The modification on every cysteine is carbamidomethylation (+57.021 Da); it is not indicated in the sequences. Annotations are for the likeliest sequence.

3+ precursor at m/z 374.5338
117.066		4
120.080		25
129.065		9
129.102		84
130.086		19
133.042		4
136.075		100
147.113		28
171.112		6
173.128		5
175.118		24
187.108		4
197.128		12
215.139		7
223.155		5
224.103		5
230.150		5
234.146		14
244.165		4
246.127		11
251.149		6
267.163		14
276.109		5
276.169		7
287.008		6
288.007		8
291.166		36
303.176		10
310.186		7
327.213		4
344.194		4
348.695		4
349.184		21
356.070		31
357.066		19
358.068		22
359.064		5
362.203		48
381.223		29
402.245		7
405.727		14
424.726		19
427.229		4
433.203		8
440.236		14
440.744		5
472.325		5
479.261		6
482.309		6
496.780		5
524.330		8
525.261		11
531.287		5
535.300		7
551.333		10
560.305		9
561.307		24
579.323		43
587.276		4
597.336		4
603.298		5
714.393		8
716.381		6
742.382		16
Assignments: 147.11 [y1 +K] | 234.15 [y2 +S] | 291.17 [y3 +G] | 362.20 [y4 +A] | 525.26 [y5 +Y] | 440.24 [y8++ +RPT] | 496.78 [y9++ +I] | 597.34 [b5] | 129.10 [y1-H2O] | 130.09 [y1-NH3] | 344.19 [y4-H2O] | 381.22 [b3-H2O] | 479.26 [b4-NH3] | 579.32 [b5-H2O] | 742.38 [b6-H2O] | 215.14 [a2] | 129.07 [internal-AG] | 136.08 [Imm-Y]
Interpretation: EIRPTYAGSK
Chance of being right: 0.99
Modified residues: none
Formula: C49H80N14O16
Monoisotopic mass: 1120.5877 Da
Precursor mass error: -7.2 ppm
Explained intensity: 52%
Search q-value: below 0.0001
Precursor neutral mass: 1120.580 Da
Residues whose order the peaks leave open: R3-T5

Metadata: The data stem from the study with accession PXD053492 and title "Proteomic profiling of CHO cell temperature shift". Sample source (organism): Cricetulus griseus. Sample details: strain: CHO-K1 (monoclonal antibody producing); material: cells; medium: SFM-II; treatment: temperature shift to 31 °C. Proteins were cut into peptides with trypsin. MS2 spectra: HCD, acquired on Orbitrap Eclipse.